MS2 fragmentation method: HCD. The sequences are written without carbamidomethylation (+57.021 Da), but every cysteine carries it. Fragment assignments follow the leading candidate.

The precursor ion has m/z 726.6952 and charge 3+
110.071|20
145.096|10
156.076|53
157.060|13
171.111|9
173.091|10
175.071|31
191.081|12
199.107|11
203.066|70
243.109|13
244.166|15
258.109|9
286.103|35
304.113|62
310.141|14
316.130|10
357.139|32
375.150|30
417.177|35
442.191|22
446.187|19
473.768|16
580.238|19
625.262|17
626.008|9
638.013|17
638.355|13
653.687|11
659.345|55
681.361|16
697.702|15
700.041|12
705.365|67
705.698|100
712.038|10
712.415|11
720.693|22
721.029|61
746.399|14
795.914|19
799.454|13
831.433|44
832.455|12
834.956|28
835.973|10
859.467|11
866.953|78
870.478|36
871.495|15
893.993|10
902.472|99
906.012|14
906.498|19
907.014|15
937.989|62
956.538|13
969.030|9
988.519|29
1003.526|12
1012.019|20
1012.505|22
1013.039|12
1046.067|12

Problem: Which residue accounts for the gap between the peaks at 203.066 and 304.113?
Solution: Measured gap 101.047 versus residue mass 101.048: a match to threonine (T).

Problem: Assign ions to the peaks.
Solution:
  156.08 y1
  243.11 y2
  712.42 y6
  473.77 y8²⁺
  795.91 y13²⁺
  831.43 y14²⁺
  866.95 y15²⁺
  902.47 y16²⁺
  937.99 y17²⁺
  988.52 y18²⁺
  659.35 y18³⁺
  203.07 b2
  304.11 b3
  375.15 b4
  446.19 b5
  834.96 y15-CH4SO²⁺
  870.48 y16-CH4SO²⁺
  286.10 b3-H2O
  357.14 b4-H2O
  175.07 a2
  705.37 parent-CH4SO³⁺
  720.69 parent-H2O³⁺
  721.03 parent-NH3³⁺
  145.10 internal TA-CO
  171.11 internal AV
  173.09 internal TA
  110.07 imm H
  705.70 parent-CH4SO³⁺ isotope

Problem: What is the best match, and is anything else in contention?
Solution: SDTAAAAVRQM(+15.99)NPHIRVTSH
Confidence: 99%
Lower-ranked matches: nothing close